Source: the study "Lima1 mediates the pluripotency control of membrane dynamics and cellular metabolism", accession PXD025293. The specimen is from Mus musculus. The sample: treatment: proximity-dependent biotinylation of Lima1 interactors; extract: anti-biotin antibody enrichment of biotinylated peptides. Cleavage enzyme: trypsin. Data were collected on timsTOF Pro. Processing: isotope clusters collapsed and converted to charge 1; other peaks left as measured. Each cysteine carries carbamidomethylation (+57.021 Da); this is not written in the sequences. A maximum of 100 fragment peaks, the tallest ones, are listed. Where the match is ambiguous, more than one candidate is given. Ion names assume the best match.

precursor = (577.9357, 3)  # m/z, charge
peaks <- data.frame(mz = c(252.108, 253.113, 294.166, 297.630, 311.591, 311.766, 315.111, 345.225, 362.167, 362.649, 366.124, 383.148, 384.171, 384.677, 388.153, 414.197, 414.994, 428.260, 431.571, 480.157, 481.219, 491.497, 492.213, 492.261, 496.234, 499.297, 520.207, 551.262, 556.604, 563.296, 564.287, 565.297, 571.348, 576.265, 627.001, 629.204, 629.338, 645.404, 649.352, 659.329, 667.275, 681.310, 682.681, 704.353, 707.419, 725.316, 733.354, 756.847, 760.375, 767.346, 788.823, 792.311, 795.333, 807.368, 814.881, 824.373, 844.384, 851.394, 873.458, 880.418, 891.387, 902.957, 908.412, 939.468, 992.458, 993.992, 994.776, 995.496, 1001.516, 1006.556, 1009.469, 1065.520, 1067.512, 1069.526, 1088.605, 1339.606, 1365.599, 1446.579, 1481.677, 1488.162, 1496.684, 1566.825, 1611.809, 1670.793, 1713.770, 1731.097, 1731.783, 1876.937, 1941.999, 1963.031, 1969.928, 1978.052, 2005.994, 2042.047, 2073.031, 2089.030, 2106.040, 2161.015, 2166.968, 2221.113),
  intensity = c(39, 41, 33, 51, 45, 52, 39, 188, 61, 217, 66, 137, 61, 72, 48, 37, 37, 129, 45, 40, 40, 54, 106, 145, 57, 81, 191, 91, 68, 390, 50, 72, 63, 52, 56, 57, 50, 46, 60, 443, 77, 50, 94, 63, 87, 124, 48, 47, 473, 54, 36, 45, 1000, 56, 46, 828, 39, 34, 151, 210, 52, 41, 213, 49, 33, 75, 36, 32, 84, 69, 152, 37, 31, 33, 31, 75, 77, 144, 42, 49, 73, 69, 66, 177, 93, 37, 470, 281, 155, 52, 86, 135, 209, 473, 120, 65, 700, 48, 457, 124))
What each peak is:
y3	345.225
y4	492.261
y5	563.296
y6++	362.167
y7	824.373
y10	1065.520
b2	252.108
b3	383.148
b4	520.207
b5	667.275
b6++	362.649
b7	795.333
b8	908.412
b9	1009.469
y4-CH4SO	428.260
y5-CH4SO	499.297
y6-CH4SO	659.329
y7-CH4SO	760.375
y8-CH4SO	873.458
y10-CH4SO	1001.516
b3-NH3	366.124
b8-NH3	891.387
b9-H2O++	496.234
a4	492.213
a8	880.418
p	1731.783
int(TCAM(+15.99))	480.157
Putative IDs: {"NHMHFGAITCAM(+15.99)GIR": "99%"}
Monoisotopic mass: 1730.7803 Da | Explained intensity: 49% | Bond coverage: 11 of 14 | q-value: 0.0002 | Precursor neutral mass: 1730.785 Da